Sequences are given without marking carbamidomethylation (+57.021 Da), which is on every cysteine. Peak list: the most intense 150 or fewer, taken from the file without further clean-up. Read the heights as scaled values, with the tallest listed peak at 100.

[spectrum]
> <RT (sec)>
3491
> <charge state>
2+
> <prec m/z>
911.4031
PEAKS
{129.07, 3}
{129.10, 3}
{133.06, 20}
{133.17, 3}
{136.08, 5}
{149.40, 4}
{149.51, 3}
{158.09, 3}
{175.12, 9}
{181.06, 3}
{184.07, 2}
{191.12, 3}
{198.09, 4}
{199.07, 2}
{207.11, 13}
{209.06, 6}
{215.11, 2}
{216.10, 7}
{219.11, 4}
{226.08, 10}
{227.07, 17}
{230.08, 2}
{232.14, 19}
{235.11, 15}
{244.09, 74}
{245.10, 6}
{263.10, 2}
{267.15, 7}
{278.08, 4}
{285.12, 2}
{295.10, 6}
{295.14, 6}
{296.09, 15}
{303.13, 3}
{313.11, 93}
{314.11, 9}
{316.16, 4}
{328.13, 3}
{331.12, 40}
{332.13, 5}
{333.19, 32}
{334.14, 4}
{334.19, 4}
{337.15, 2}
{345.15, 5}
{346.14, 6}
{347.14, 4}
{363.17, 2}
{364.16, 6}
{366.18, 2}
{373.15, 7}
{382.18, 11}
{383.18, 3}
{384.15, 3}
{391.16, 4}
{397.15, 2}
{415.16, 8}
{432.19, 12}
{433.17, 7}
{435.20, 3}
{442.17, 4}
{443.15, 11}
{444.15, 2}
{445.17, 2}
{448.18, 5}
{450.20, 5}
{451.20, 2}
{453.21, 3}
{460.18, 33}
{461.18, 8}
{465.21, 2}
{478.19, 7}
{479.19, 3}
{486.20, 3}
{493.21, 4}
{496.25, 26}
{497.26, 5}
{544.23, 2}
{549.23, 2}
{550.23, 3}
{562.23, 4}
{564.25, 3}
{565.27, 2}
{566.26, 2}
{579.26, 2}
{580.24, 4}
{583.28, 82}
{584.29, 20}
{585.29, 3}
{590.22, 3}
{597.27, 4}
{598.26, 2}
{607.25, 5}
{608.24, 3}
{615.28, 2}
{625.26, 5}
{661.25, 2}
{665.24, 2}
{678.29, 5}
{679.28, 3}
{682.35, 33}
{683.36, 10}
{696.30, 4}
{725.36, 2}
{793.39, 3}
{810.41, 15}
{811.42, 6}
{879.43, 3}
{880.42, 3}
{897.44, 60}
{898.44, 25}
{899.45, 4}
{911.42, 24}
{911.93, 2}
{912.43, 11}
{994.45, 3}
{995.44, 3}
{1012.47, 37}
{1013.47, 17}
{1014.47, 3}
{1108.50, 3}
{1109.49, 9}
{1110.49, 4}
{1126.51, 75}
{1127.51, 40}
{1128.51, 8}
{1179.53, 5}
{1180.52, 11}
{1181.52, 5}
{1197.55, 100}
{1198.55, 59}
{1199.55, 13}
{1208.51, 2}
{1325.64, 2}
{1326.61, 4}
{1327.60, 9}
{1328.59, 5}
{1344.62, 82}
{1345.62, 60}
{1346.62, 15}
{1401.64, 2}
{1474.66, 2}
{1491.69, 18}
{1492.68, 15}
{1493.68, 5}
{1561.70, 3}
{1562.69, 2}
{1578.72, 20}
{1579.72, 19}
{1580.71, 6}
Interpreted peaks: 1197.55 y11; 313.11 b3-H2O; 583.28 y5; 1344.62 y12; 1126.51 y10; 244.09 b2; 897.44 y8; 1345.62 y12+i; 1198.55 y11+i; 1127.51 y10+i; 331.12 b3; 1012.47 y9; 460.18 b4-H2O; 682.35 y6; 333.19 y3; 496.25 y4; 898.44 y8+i; 1578.72 y14; 584.29 y5+i; 232.14 y2; 1579.72 y14+i; 1491.69 y13; 1013.47 y9+i; 227.07 b2-NH3; 235.11 SF internal; 1492.68 y13+i; 1346.62 y12+2i; 810.41 y7; 207.11 SF-CO internal; 1199.55 y11+2i; 382.18 SFF internal; 1180.52 y11-NH3; 683.36 y6+i; 226.08 b2-H2O; 1327.60 y12-NH3; 175.12 y1; 1109.49 y10-NH3; 314.11 b3-H2O+i; 1128.51 y10+2i; 267.15 FF-CO internal; 216.10 a2; 478.19 b4; 245.10 b2+i; 295.14 FF internal; 1580.71 y14+2i; 364.16 SFF-H2O internal; 811.42 y7+i; 625.26 b5; 332.13 b3+i; 136.08 imm(Y); 448.18 FAND internal; 1181.52 y11-NH3+i; 1493.68 y13+2i; 678.29 b6-H2O; 345.15 QSF-H2O internal; 1328.59 y12-NH3+i; 1179.53 y11-H2O; 607.25 b5-H2O; 450.20 a4; 219.11 FA internal; 1110.49 y10-NH3+i; 316.16 y3-NH3; 334.19 y3+i; 899.45 y8+2i; 696.30 b6; 597.27 a5; 1326.61 y12-H2O; 995.44 y9-NH3; 1108.50 y10-H2O; 453.21 SFFA internal; 994.45 y9-H2O; 158.09 y1-NH3; 1561.70 y14-NH3; 1014.47 y9+2i; 479.19 b4+i; 191.12 FA-CO internal; 585.29 y5+2i; 303.13 a3; 880.42 y8-NH3; 383.18 SFF internal+i; 879.43 y8-H2O; 793.39 y7-NH3; 565.27 y5-H2O; 215.11 y2-NH3; 1474.66 y13-NH3; 566.26 y5-NH3; 363.17 QSF internal; 230.08 ND internal; 445.17 NDSQ internal; 366.18 FFA internal; 451.20 a4+i; 1562.69 y14-NH3+i
Rank 1: DQSFFANDSQVSYTGR (99%)
Mods: none | Molecular formula: C78H112N22O29 | Precursor mass error: -2.7 ppm | Intensity explained: 85% | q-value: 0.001 | Protein match: Endoglucanase E (PBR_1985, D8DWF3) | Position in protein: 21-36 | Precursor neutral mass: 1820.792 Da | Specificity: one end was not made by the enzyme | Stretches of unproven order: D1-Q2

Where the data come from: The sample under study is from Segatella baroniae B14. The sample: strain: B14; material: cells; medium: M2-B. enzyme=trypsin. Tandem mass spectra were obtained on Q Exactive HF by means of HCD fragmentation.